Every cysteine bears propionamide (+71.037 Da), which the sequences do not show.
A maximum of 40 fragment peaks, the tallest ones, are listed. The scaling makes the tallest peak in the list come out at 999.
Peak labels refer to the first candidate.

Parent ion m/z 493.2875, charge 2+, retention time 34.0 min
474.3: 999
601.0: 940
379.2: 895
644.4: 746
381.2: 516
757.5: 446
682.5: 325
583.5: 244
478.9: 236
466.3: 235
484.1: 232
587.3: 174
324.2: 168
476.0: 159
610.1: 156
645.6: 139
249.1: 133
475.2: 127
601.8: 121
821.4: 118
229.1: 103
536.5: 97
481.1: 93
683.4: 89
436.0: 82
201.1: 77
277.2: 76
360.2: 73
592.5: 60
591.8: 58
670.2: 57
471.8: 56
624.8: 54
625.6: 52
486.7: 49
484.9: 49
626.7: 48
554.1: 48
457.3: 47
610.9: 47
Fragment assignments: 474.3 = y4+ | 379.2 = y7++ | 644.4 = y6+ | 381.2 = b4-H2O+ | 757.5 = y7+ | 484.1 = precursor-H2O++ | 587.3 = y5+ | 324.2 = b3-H2O+ | 645.6 = y6+ isotope | 475.2 = y4+ isotope | 821.4 = b8-H2O+ | 229.1 = b2+ | 201.1 = a2+ | 360.2 = y3+ | 457.3 = y4-NH3+
Peptide candidates:
1. EVLGLNNVK (99%)
Modifications: none
Calculated mass: 984.5604 Da
Precursor mass error: +0.1 ppm
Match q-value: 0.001
Neutral mass: 984.560 Da
Order taken from the database: E1-V2, N7-K9

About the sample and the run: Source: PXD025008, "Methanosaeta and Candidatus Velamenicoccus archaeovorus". Conditions of this sample: run type: fraction series; organism: Methanosaeta and Candidatus Velamenicoccus archaeovorus (enrichment culture); material: cells; medium: methanogenic medium with limonene as carbon source; extract: 10 000 S pellet (10kS cells); fraction: gel slice 02. Proteins were digested with trypsin. Fragmentation: CID; instrument: LTQ Orbitrap Velos. Expect fragment mass errors of up to 0.5 m/z.